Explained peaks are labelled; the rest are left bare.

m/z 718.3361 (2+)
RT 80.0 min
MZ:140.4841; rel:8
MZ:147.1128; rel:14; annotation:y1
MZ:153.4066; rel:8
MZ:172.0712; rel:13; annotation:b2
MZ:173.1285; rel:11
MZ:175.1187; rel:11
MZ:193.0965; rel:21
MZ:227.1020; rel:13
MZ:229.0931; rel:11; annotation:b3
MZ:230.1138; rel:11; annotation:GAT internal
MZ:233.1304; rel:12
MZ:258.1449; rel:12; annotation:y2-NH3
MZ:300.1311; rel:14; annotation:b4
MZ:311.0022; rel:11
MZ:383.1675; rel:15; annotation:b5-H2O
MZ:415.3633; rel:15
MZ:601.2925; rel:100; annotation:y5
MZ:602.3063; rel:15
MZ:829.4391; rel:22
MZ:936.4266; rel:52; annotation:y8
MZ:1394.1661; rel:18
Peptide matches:
- NGGATVFGMPNDQK, 0.90
Modified residues: none
Error: +1.0 ppm
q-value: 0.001
Residues the ladder does not order: N1-G2, T5-V6, F7-M9, P10-Q13

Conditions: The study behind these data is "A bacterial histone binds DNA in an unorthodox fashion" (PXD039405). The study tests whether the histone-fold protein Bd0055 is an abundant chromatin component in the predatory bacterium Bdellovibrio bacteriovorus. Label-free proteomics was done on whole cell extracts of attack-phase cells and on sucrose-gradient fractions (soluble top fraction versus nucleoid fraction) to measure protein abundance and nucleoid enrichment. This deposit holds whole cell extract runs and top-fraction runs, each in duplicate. Sample details: organism: Bdellovibrio bacteriovorus; material: cells; extract: whole cell extract; method: Q Exactive, HCD, 120 min gradient. Protease used: trypsin. Fragmentation used: HCD.